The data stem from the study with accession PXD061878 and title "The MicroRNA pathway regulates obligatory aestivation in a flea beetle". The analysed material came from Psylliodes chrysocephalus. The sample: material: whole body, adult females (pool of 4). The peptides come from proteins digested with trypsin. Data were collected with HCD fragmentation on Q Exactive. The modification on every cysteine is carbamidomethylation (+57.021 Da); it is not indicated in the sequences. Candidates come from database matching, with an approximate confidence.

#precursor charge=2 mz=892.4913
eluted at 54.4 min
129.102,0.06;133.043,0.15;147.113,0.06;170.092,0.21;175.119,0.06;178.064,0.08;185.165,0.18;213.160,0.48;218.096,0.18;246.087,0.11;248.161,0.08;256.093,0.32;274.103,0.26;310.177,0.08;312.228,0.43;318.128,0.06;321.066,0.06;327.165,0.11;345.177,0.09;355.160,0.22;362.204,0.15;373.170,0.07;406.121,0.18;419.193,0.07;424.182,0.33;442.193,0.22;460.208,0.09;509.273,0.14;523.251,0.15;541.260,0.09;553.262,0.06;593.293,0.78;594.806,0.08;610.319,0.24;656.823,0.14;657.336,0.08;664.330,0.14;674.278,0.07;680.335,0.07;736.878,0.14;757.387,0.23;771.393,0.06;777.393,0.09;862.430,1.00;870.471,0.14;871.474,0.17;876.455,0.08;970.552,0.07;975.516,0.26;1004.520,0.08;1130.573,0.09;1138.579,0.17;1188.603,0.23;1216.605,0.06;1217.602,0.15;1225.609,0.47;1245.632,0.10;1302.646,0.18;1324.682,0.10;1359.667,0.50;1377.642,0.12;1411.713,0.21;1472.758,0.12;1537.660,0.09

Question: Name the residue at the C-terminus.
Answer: Arginine, i.e. R.

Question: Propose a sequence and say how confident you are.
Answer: {"IVVIGGGPSGAVCVETLR": "very strong"}

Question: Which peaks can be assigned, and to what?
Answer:
ion	m/z
y1	175.119
y6	777.393
y7	876.455
y9	1004.520
y11	1188.603
y11^2	594.806
y12	1245.632
y13	1302.646
y14	1359.667
y14^2	680.335
y15	1472.758
y15^2	736.878
b2	213.160
b3	312.228
a2	185.165
C(cam) immonium	133.043
Apparently also in the isolation window: DGTVSVSYLPTAPGEYK/2 at m/z 892.44, with y1 147.113, b3 274.103, y2 310.177, b4 373.170, y5 593.293, y6 664.330, y8 862.430, y9 975.516, y10 1138.579, y11 1225.609, y12 1324.682, y13 1411.713